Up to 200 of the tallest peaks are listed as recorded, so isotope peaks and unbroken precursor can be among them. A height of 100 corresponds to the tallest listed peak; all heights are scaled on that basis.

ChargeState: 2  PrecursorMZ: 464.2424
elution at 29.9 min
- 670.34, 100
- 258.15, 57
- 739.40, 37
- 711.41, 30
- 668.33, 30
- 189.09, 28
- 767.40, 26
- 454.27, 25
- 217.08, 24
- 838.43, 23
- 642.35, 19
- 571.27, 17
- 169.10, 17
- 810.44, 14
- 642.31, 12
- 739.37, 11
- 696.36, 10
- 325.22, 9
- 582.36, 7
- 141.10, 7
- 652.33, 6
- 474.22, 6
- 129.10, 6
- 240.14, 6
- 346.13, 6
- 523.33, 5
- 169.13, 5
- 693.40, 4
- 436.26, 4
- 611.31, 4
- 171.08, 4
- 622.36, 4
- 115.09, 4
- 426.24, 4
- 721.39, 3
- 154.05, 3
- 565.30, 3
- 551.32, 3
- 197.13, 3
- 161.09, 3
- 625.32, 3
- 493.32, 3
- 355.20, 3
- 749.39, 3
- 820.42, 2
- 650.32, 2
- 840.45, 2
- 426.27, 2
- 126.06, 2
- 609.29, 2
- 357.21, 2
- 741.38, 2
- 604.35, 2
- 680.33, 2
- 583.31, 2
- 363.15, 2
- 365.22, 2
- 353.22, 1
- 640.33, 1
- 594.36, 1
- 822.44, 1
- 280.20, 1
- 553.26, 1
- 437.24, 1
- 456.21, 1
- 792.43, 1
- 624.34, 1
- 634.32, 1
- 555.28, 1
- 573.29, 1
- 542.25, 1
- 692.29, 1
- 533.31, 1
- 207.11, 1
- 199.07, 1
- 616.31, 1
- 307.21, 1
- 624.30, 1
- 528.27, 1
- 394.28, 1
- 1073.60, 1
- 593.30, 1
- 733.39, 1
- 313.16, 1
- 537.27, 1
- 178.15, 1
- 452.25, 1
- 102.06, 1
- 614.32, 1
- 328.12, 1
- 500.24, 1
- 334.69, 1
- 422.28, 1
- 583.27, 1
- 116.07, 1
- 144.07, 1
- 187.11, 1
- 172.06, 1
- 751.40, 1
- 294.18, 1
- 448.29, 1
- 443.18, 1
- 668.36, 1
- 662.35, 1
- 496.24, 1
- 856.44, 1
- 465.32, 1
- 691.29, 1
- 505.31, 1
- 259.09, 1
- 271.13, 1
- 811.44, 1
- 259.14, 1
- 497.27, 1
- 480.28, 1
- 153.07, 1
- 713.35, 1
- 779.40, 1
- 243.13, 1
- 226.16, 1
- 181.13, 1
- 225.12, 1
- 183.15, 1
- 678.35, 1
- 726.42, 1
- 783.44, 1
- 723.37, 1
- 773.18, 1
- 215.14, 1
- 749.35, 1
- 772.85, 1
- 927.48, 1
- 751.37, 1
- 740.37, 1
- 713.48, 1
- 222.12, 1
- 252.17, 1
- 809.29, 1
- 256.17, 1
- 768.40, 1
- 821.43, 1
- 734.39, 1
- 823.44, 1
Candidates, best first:
1. SEEKPVPAA - 99%
PTMs: none
Formula: C40H66N10O15
Precursor error: -0.7 ppm
Intensity explained: 74%
Bonds covered: 8 of 8
Explained peaks: 102.06 [immonium E] | 141.10 [int. PA-CO] | 161.09 [y2+] | 169.10 [int. PA] | 169.13 [int. PV-CO] | 189.09 [a2+] | 197.13 [int. PV] | 199.07 [b2-H2O+] | 217.08 [b2+] | 226.16 [int. KP] | 240.14 [y3-H2O+] | 258.15 [y3+] | 259.09 [int. EE] | 294.18 [int. PVP] | 325.22 [int. KPV] | 328.12 [b3-H2O+] | 346.13 [b3+] | 355.20 [int. EKP] | 357.21 [y4+] | 365.22 [int. PVPA] | 422.28 [int. KPVP] | 454.27 [y5+] | 456.21 [b4-H2O+] | 474.22 [b4+] | 553.26 [b5-H2O+] | 571.27 [b5+] | 582.36 [y6+] | 642.35 [a6+] | 652.33 [b6-H2O+] | 670.34 [b6+] | 693.40 [y7-H2O+] | 711.41 [y7+] | 739.40 [a7+] | 749.39 [b7-H2O+] | 767.40 [b7+] | 768.40 [b7+ M+1] | 810.44 [a8+] | 811.44 [a8+ M+1] | 820.42 [b8-H2O+] | 821.43 [b8-H2O+ M+1] | 822.44 [y8-H2O+] | 823.44 [y8-H2O+ M+1] | 838.43 [b8+] | 840.45 [y8+] | 927.48 [precursor+]

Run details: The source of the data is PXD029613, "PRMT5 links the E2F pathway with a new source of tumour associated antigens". Material from Homo sapiens was analysed. Conditions of this sample: strain: HCT116; material: colon cancer cells. Digestion: none; peptides measured without protease treatment. Instrument for these spectra: Orbitrap Fusion Lumos.